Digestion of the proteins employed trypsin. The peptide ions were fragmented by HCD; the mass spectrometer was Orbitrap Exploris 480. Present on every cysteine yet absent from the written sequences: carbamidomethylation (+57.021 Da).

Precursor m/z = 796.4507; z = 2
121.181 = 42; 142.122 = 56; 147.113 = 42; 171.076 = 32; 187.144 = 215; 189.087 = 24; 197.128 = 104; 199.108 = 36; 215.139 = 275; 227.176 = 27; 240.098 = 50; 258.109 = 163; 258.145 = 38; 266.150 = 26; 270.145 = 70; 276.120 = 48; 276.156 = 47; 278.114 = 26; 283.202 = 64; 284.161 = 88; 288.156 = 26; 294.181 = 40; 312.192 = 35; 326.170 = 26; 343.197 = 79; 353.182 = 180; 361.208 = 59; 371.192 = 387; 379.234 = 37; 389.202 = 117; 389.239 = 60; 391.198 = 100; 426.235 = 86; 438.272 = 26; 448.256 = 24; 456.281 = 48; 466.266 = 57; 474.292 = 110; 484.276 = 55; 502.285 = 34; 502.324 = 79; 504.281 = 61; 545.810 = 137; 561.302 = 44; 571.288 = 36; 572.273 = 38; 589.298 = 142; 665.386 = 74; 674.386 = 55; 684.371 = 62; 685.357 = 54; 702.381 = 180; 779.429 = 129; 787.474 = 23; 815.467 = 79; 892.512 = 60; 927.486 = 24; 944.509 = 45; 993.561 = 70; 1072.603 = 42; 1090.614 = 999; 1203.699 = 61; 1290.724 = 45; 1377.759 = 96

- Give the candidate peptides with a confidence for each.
  ITSSLPTINYLIEK
Confidence in the match: 99%

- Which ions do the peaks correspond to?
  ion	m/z
y1	147.113
internal TS-H2O	171.076
a2	187.144
internal TS	189.087
b2-H2O	197.128
internal PT	199.108
b2	215.139
internal LI	227.176
internal TSS-H2O	258.109
y2-H2O	258.145
internal SSL-H2O	270.145
internal TSS	276.120
y2	276.156
internal NY	278.114
b3-H2O	284.161
internal SSL	288.156
internal LPT-H2O	294.181
internal LPT	312.192
a4	361.208
b4-H2O	371.192
b4	389.202
y3	389.239
internal INY	391.198
internal PTIN	426.235
a5	474.292
b5-H2O	484.276
b5	502.285
y4	502.324
internal INYL	504.281
y9^2+	545.810
internal PTINY	589.298
y5	665.386
internal PTINYL	702.381
y6	779.429
y7	892.512
y8	993.561
y9-H2O	1072.603
y9	1090.614
y10	1203.699
y11	1290.724
y12	1377.759